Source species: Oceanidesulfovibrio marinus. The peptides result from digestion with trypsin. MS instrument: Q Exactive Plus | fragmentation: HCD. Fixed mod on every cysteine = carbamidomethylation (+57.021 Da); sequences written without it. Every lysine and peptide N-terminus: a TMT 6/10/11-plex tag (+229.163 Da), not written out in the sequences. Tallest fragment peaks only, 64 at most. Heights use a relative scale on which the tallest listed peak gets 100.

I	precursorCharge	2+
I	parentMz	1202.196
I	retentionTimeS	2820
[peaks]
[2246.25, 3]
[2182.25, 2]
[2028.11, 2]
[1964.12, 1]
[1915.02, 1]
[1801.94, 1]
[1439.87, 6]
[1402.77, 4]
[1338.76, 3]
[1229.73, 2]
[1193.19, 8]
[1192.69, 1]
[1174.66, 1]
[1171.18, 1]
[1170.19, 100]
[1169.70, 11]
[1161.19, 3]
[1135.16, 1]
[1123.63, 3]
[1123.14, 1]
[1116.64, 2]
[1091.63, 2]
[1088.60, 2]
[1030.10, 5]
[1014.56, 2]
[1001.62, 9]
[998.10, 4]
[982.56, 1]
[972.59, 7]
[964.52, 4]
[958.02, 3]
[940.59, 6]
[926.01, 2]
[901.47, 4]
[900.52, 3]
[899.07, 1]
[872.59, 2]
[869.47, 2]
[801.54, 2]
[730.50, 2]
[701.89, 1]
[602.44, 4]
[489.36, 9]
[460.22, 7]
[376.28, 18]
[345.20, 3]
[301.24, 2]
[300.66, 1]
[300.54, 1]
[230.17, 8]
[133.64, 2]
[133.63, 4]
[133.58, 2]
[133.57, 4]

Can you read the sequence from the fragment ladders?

The precursor sits at m/z 1202.196 with charge 2+, so the neutral mass is 2402.377 Da.

y series | from C-terminus | start H2O + H+ (19.018):
y1 376.28: +357.26 = K(+229.16)
y2 489.36: +113.08 = L/I
y3 602.44: +113.08 = L/I
y4 730.50: +128.06 = Q
y5 801.54: +71.04 = A
y7 1001.62: +200.08 = perhaps A + E (order unknown)
y8 1116.64: +115.02 = D
y9 1229.73: +113.09 = L/I
y11 1439.87: +210.14 = perhaps L/I + P (order unknown)
What remains between the final y ion and the whole peptide (MH+)? 963.51 = an unread stretch

From the N-terminus, the b series, with one proton (1.007) as its origin:
b1 345.20: +344.19 = D with the terminal +229.16
b2 460.22: +115.02 = D
b4 964.52: +504.30 = perhaps K(+229.16) + M(+15.99) (order unknown)
b6 1174.66: +210.14 = perhaps L/I + P (order unknown)
b8 1402.77: +228.11 = perhaps D + L/I, or E + V, or M + P (order unknown)
b? 1801.94: +399.17 = an unread stretch
b? 1915.02: +113.08 = L/I
b? 2028.11: +113.09 = L/I
Last b ion to MH+ minus water: 357.26 = K(+229.16)

Combined: DD[gap 504.30][gap 210.14]LD[gap 200.08]AQLLK. These steps give only the mass of each gap. Leu and Ile weigh the same, so both are written L.

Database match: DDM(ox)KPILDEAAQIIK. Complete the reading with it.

504.30: M(ox)K(tmt), 504.293 by calculation
210.14: PI, 210.137 by calculation
200.08: EA, 200.080 by calculation
The peptide's calculated mass is 2402.370 Da.

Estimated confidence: 99%
What each peak is: 230.17: cleaved tag; 345.20: b1; 376.28: y1; 460.22: b2; 489.36: y2; 602.44: y3; 701.89: b8^2; 730.50: y4; 801.54: y5; 899.07: y12^2; 900.52: b4-64; 901.47: b12^2; 940.59: y13-64^2; 958.02: b13^2; 964.52: b4; 972.59: y13^2; 998.10: y14-64^2; 1001.62: y7; 1014.56: b14^2; 1030.10: y14^2; 1116.64: y8; 1170.19: p-64^2; 1174.66: b6; 1193.19: p-18^2; 1229.73: y9; 1338.76: b8-64; 1402.77: b8; 1439.87: y11; 1801.94: b12; 1915.02: b13; 1964.12: b14-64; 2028.11: b14